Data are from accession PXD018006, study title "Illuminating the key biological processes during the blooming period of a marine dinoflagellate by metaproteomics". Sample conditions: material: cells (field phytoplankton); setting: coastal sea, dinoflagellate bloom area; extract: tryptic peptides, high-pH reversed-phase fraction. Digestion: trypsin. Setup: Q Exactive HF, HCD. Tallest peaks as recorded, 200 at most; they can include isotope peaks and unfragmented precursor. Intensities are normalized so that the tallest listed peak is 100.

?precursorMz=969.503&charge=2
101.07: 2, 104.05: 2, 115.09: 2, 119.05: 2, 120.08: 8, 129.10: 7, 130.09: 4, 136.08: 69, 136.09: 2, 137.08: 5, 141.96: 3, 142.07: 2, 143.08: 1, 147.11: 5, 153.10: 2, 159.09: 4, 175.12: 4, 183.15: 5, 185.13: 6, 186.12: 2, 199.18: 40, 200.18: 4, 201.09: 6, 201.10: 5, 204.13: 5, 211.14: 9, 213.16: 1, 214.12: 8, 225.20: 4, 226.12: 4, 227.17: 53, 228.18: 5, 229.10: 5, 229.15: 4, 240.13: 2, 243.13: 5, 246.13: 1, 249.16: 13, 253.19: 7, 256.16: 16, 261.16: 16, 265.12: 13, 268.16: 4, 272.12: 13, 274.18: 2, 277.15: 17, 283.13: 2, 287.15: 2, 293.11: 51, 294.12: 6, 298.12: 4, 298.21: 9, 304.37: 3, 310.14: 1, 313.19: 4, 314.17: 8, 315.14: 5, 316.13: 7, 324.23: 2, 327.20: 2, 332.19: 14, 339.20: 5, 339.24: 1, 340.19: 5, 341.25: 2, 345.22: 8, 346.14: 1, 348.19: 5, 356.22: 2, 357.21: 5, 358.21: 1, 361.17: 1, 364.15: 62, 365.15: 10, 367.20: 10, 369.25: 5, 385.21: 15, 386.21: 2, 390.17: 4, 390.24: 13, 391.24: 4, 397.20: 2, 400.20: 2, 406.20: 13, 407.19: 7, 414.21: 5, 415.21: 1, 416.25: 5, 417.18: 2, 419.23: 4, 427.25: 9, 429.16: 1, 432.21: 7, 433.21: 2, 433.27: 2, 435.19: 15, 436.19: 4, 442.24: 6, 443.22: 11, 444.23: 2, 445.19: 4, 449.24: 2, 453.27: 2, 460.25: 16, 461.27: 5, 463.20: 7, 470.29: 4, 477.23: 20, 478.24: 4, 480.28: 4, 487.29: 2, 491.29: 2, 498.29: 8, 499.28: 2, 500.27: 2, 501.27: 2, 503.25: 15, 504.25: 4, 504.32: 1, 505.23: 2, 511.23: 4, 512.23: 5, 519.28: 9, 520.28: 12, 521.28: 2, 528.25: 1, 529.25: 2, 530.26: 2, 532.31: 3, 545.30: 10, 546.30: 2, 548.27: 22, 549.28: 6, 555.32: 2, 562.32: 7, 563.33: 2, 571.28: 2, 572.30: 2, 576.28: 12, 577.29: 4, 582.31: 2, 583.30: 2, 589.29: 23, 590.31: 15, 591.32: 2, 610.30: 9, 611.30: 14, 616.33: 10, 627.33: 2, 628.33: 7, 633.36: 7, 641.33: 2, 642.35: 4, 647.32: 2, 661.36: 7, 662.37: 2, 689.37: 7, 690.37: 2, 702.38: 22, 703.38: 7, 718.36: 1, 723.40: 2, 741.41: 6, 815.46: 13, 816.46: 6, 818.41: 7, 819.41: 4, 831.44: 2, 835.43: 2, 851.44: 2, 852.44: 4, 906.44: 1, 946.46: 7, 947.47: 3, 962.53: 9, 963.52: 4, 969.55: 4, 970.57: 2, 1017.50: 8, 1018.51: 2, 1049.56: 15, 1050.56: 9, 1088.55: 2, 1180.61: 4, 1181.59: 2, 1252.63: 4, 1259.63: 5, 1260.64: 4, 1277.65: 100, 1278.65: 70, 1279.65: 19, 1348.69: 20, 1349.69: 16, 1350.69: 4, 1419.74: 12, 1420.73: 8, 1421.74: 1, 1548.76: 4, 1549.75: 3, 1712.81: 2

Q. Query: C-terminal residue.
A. Lysine [K].

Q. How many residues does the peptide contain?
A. 18 residues in total.

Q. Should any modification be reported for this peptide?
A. No modifications to list.

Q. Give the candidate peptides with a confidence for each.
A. LLYEAAPMSFLLEQAGGK (confidence 0.99)

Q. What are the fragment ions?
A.
m/z 147.11: y1
m/z 204.13: y2
m/z 261.16: y3
m/z 332.19: y4
m/z 460.25: y5
m/z 589.29: y6
m/z 702.38: y7
m/z 815.46: y8
m/z 962.53: y9
m/z 1049.56: y10
m/z 1180.61: y11
m/z 1277.65: y12
m/z 1348.69: y13
m/z 1419.74: y14
m/z 1548.76: y15
m/z 227.17: b2
m/z 390.24: b3
m/z 519.28: b4
m/z 590.31: b5
m/z 661.36: b6
m/z 129.10: y1-H2O
m/z 130.09: y1-NH3
m/z 186.12: y2-H2O
m/z 443.22: y5-NH3
m/z 571.28: y6-H2O
m/z 501.27: b4-H2O
m/z 199.18: a2
m/z 491.29: a4
m/z 562.32: a5
m/z 633.36: a6
m/z 115.09: int AA-CO
m/z 143.08: int AA
m/z 201.09: int EA
m/z 201.10: int PM-CO
m/z 229.10: int PM
m/z 240.13: int AAP
m/z 243.13: int LE
m/z 249.16: int LY-CO
m/z 265.12: int YE-CO
m/z 272.12: int EAA
m/z 277.15: int LY
m/z 293.11: int YE
m/z 298.12: int PMS-H2O
m/z 316.13: int PMS
m/z 346.14: int YEA-H2O
m/z 348.19: int SFL
m/z 356.22: int LLE
m/z 364.15: int YEA
m/z 406.20: int LYE
m/z 435.19: int YEAA
m/z 463.20: int PMSF
m/z 477.23: int LYEA
m/z 576.28: int PMSFL
m/z 689.37: int PMSFLL
m/z 101.07: imm Q
m/z 104.05: imm M
m/z 120.08: imm F
m/z 136.08: imm Y
m/z 137.08: imm Y iso1
m/z 200.18: a2 iso1
m/z 228.18: b2 iso1
m/z 294.12: int YE iso1
m/z 365.15: int YEA iso1
m/z 436.19: int YEAA iso1
m/z 478.24: int LYEA iso1
m/z 563.33: a5 iso1
m/z 577.29: int PMSFL iso1
m/z 662.37: b6 iso1
m/z 690.37: int PMSFLL iso1
m/z 703.38: y7 iso1
m/z 816.46: y8 iso1
m/z 963.52: y9 iso1
m/z 1050.56: y10 iso1
m/z 1278.65: y12 iso1
m/z 1279.65: y12 iso2
m/z 1349.69: y13 iso1
m/z 1350.69: y13 iso2